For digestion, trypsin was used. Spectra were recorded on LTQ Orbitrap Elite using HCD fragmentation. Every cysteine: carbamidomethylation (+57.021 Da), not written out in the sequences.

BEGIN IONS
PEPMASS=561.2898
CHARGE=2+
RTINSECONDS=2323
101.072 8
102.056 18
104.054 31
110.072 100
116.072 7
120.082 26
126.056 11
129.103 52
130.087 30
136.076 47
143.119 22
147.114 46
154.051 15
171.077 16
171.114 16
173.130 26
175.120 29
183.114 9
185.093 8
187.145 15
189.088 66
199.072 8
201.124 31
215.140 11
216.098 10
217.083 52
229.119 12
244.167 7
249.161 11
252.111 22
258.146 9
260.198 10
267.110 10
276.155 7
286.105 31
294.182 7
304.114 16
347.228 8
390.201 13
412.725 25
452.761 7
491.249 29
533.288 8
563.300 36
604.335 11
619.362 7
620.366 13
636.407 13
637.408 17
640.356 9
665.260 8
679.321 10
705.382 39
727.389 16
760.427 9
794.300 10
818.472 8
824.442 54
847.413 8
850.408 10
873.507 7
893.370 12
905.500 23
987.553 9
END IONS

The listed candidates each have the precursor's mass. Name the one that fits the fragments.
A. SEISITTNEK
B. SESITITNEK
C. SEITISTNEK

Selected: B, SESITITNEK.

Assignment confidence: almost certain
Assigned peaks: 102.06 [immonium E]; 129.10 [y1-18]; 130.09 [y1-17]; 147.11 [y1]; 189.09 [a2]; 199.07 [b2-18]; 217.08 [b2]; 258.15 [y2-18]; 276.16 [y2]; 286.11 [b3-18]; 304.11 [b3]; 390.20 [y3]; 491.25 [y4]; 604.34 [y5]; 705.38 [y6]; 818.47 [y7]; 905.50 [y8]